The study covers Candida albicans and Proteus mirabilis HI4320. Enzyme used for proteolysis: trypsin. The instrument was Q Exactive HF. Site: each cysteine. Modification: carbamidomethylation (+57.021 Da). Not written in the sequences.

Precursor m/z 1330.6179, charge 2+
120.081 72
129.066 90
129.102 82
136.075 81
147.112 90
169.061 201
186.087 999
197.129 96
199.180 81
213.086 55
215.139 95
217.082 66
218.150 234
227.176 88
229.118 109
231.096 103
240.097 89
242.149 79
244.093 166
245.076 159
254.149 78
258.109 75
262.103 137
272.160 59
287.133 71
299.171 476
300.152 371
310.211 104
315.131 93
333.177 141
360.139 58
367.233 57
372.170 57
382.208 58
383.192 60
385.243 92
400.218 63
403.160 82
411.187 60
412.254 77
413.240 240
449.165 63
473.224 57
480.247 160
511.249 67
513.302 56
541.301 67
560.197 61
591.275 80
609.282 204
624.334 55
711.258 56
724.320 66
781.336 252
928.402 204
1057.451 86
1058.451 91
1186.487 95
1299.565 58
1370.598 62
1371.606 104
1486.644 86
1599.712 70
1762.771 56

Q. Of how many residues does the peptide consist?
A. 23 amino acid residues.

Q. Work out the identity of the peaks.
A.
- 147.112: y1+ +K
- 218.150: y2+ +A
- 333.177: y3+ +D
- 480.247: y4+ +F
- 609.282: y5+ +E
- 724.320: y6+ +D
- 781.336: y7+ +G
- 928.402: y8+ +F
- 1057.451: y9+ +E
- 1186.487: y10+ +E
- 1299.565: y11+ +L
- 1370.598: y12+ +A
- 186.087: b2+ +GQ
- 299.171: b3+ +I
- 412.254: b4+ +L
- 513.302: b5+ +T
- 129.102: y1-H2O+
- 591.275: y5-H2O+
- 169.061: b2-NH3+
- 624.334: b6-H2O+
- 197.129: int(LT-H2O)
- 199.180: int(IL-CO)
- 213.086: int(TE-H2O)
- 215.139: int(LT)
- 217.082: int(DE-CO)
- 227.176: int(IL)
- 229.118: int(LD)
- 231.096: int(TE)
- 240.097: int(EQ-H2O)
- 242.149: int(QI)
- 245.076: int(DE)
- 258.109: int(EQ)
- 300.152: int(LDA)
- 360.139: int(TEE)
- 413.240: int(LDAL)
- 449.165: int(EFGD)
- 473.224: int(LTEE)
- 120.081: imm(F)
- 136.075: imm(Y)
- 1058.451: y9+ iso1
- 1371.606: y12+ iso1

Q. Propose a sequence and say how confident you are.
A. GQILTEEQYLDALEEFGDEFDAK - 0.99

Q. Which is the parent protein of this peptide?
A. DNA-directed RNA polymerase subunit beta' (rpoC, B4EYU8, Proteus mirabilis), residues 157 to 179.

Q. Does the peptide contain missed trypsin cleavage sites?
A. No missed sites.